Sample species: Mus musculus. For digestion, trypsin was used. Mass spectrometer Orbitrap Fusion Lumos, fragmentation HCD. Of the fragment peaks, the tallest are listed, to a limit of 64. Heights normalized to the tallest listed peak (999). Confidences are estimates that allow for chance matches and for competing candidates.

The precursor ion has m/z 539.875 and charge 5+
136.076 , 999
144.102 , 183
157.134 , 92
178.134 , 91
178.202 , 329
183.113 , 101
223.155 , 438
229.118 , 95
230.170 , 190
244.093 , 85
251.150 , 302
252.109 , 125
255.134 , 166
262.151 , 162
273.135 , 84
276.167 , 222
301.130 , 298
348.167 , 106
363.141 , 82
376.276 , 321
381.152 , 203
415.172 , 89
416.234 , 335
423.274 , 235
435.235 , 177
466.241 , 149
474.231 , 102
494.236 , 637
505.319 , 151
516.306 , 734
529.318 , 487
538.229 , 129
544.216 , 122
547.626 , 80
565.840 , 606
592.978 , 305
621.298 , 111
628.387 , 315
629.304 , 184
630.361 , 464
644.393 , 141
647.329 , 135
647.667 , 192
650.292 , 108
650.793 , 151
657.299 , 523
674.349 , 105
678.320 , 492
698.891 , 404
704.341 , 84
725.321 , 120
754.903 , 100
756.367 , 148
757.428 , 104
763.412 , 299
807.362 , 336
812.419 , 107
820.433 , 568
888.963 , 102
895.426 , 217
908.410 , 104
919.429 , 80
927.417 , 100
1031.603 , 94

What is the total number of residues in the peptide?
Its length is 21 residues.

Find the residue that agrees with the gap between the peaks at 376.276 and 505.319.
The separation is 129.043, consistent with glutamate (E) at residue mass 129.043.

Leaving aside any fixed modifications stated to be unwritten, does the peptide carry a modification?
Yes, this peptide carries a TMT 6/10/11-plex tag on K21.

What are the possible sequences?
  HIDGAYVYHNEHEVGEAIREK[TMT6plex] (0.99)

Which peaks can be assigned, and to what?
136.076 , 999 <imm Y>
144.102 , 183 <n/a>
157.134 , 92 <n/a>
178.134 , 91 <n/a>
178.202 , 329 <n/a>
183.113 , 101 <n/a>
223.155 , 438 <a2>
229.118 , 95 <int(ID)>
230.170 , 190 <cleaved tag>
244.093 , 85 <int(NE)>
251.150 , 302 <b2>
252.109 , 125 <int(HN)>
255.134 , 166 <n/a>
262.151 , 162 <n/a>
273.135 , 84 <int(YH-28)>
276.167 , 222 <n/a>
301.130 , 298 <int(YH)>
348.167 , 106 <b3-18>
363.141 , 82 <int(HNE-18)>
376.276 , 321 <y1>
381.152 , 203 <int(HNE)>
415.172 , 89 <int(YHN)>
416.234 , 335 <n/a>
423.274 , 235 <y5^2>
435.235 , 177 <n/a>
466.241 , 149 <a5>
474.231 , 102 <n/a>
494.236 , 637 <b5>
505.319 , 151 <y2>
516.306 , 734 <y7^2>
529.318 , 487 <n/a>
538.229 , 129 <n/a>
544.216 , 122 <int(YHNE)>
547.626 , 80 <n/a>
565.840 , 606 <y8^2>
592.978 , 305 <y13^3>
621.298 , 111 <n/a>
628.387 , 315 <n/a>
629.304 , 184 <a6>
630.361 , 464 <y9^2>
644.393 , 141 <y3-17>
647.329 , 135 <y14^3>
647.667 , 192 <y14^3 iso1>
650.292 , 108 <b11^2>
650.793 , 151 <b11^2 iso1>
657.299 , 523 <b6>
674.349 , 105 <n/a>
678.320 , 492 <n/a>
698.891 , 404 <y10^2>
704.341 , 84 <n/a>
725.321 , 120 <n/a>
754.903 , 100 <y11-17^2>
756.367 , 148 <b7>
757.428 , 104 <n/a>
763.412 , 299 <y11^2>
807.362 , 336 <n/a>
812.419 , 107 <n/a>
820.433 , 568 <y12^2>
888.963 , 102 <y13^2>
895.426 , 217 <n/a>
908.410 , 104 <n/a>
919.429 , 80 <b8>
927.417 , 100 <n/a>
1031.603 , 94 <y7>

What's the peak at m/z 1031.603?
Ion: y7. m/z: 1031.603. Corresponds to the last 7 residues (GEAIREK), charge 1+.

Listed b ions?
b2, b5, b6, b7, b8 and b11.

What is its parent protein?
Aldo-keto reductase family 1 member D1 (Akr1d1, Q8VCX1), residues 50 to 70.